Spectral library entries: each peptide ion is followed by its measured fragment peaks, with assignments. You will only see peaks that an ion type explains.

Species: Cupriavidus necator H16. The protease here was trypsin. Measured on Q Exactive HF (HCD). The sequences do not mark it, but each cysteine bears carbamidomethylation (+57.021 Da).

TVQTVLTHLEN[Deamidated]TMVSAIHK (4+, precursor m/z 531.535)
1243.64(3)[y(11)]  1130.55(6)[y(10)]  1001.51(8)[y(9)]  886.48(4)[y(8)]  847.45(4)[y(15)^2+]  797.92(6)[y(14)^2+]  785.44(9)[y(7)]  741.38(5)[y(13)^2+]
690.85(4)[y(12)^2+]  654.39(18)[y(6)]  555.32(36)[y(5)]  537.31(3)[y(5)-18]  468.29(5)[y(4)]  409.22(6)[internal SAIH]  397.26(4)[y(3)]  352.20(5)[internal LTH]
329.18(3)[b(3)]  327.70(3)[y(6)^2+]  284.17(18)[y(2)]  278.17(4)[y(5)^2+]  266.16(9)[y(2)-18]  251.15(6)[internal HL]  239.11(3)[internal TH]  230.11(3)[internal QT]
228.13(3)[internal VQ]  212.10(3)[internal QT-18]  201.12(23)[b(2)]  173.13(100)[a(2)]  147.11(4)[y(1)]
Confidence: very strong

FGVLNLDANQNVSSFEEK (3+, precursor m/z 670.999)
939.44(26)[y(8)]  922.42(10)[y(8)-17]  830.44(8)[b(8)]  825.40(27)[y(7)]  813.41(12)[b(8)-17]  759.41(22)[b(7)]  726.33(100)[y(6)]  639.30(28)[y(5)]
627.35(9)[b(6)-17]  552.27(12)[y(4)]  531.29(12)[b(5)]  514.27(13)[b(5)-17]  405.20(8)[y(3)]  387.19(8)[y(3)-18]  276.16(16)[y(2)]  258.14(13)[y(2)-18]
205.10(21)[b(2)]  147.11(12)[y(1)]
Confidence: very strong

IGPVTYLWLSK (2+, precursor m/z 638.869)
1163.65(25)[y(10)]  1106.63(10)[y(9)]  1009.57(26)[y(8)]  930.51(3)[b(8)]  910.50(100)[y(7)]  809.46(35)[y(6)]  760.40(4)[internal PVTYLW]  646.39(17)[y(5)]
631.35(4)[b(6)]  613.33(3)[b(6)-18]  576.32(3)[internal YLWL]  574.32(5)[internal PVTYL]  573.82(4)[y(10)-18^2+ 13C]  573.32(4)[y(10)-18^2+]  564.28(7)[internal TYLW]  553.82(40)[y(9)^2+]
544.81(11)[y(9)-18^2+]  533.31(27)[y(4)]  463.24(5)[internal YLW]  378.20(8)[internal TYL]  367.23(3)[b(4)]  355.20(5)[internal GPVT]  347.23(19)[y(3)]  339.24(13)[a(4)]
300.17(5)[internal LW]  298.18(10)[internal PVT]  280.17(5)[internal PVT-18]  268.17(9)[b(3)]  265.12(4)[internal TY]  254.15(16)[internal GPV]  234.15(27)[y(2)]  216.13(5)[y(2)-18]
201.12(4)[internal VT]  197.13(36)[internal PV]  171.11(12)[b(2)]  169.13(84)[internal PV-28]  159.09(6)[immonium W]  155.08(31)[internal GP]  147.11(11)[y(1)]  143.12(7)[a(2)]
136.08(8)[immonium Y]  130.09(5)[y(1)-17]  129.10(8)[y(1)-18]  127.09(16)[internal GP-28]
Confidence: very strong